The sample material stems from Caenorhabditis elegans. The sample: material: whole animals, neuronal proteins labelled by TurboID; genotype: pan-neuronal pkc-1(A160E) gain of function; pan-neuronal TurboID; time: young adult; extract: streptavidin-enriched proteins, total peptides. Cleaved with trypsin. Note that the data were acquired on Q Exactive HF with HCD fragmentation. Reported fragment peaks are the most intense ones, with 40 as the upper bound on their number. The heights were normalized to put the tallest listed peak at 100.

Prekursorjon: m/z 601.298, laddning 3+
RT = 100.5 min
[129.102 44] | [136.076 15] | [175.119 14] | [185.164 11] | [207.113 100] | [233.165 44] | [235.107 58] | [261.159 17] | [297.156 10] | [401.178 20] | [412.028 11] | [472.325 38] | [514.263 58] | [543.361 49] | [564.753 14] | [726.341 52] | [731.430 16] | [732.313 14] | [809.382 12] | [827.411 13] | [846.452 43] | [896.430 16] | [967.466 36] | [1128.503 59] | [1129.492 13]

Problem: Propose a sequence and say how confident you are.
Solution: REDLPDTEDGMAILAR
Confidence: high

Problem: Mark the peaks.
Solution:
- y1 +R, 175.12
- y4 +ILA, 472.33
- y5 +A, 543.36
- y7 +GM, 731.43
- y8 +D, 846.45
- b3 +RED, 401.18
- b4 +L, 514.26
- b6 +PD, 726.34
- b5-18(2+), 297.16
- b7-18, 809.38

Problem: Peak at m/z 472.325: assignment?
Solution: At m/z 472.325: y4, corresponding to the last 4 residues (ILAR), charge 1+.

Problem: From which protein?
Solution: V-type proton ATPase 21 kDa proteolipid subunit c'' (vha-4, G5EDB8), residues 122 to 137.